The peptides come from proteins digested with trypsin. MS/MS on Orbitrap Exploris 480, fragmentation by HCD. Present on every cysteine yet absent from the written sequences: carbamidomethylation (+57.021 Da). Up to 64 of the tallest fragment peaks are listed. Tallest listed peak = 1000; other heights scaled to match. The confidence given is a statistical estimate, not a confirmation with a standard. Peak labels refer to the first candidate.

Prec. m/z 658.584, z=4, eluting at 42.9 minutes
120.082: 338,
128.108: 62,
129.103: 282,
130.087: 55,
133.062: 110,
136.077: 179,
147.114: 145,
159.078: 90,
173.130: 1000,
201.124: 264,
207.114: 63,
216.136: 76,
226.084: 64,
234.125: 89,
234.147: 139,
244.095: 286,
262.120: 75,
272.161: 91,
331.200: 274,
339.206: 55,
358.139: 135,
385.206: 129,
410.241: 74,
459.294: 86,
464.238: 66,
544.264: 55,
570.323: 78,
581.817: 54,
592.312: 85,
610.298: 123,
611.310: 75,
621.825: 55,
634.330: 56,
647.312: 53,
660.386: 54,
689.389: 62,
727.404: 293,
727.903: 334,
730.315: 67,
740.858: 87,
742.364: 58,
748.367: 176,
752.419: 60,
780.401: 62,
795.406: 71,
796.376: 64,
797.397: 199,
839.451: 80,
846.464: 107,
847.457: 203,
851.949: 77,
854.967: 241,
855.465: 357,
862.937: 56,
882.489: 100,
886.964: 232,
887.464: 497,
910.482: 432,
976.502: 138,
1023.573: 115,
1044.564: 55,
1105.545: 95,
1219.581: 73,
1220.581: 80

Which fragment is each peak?
147.114 [y1 +K]; 234.147 [y2 +S]; 331.200 [y3 +P]; 459.294 [y4 +K]; 689.389 [y6 +TE]; 847.457 [y8 +GT]; 976.502 [y9 +E]; 1105.545 [y10 +E]; 1219.581 [y11 +N]; 610.298 [y11++]; 740.858 [y13++ +NF]; 159.078 [b2 +AS]; 634.330 [b6]; 797.397 [b7 +Y]; 910.482 [b8 +L]; 1023.573 [b9 +L]; 129.103 [y1-H2O]; 130.087 [y1-NH3]; 216.136 [y2-H2O]; 570.323 [y5-H2O]; 544.264 [y10-H2O++]; 796.376 [y14-NH3++]; 882.489 [a8]; 120.082 [immonium F]; 136.077 [immonium Y]; 1220.581 [y11 13C]

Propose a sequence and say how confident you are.
ASFTRAYLLQNFNEEGTTEKPSK
Match confidence: 99%

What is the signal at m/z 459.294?
The peak at m/z 459.294 is assigned to y4, which represents the last 4 residues (KPSK), charge 1+.

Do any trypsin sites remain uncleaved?
Missed after R5; count 1.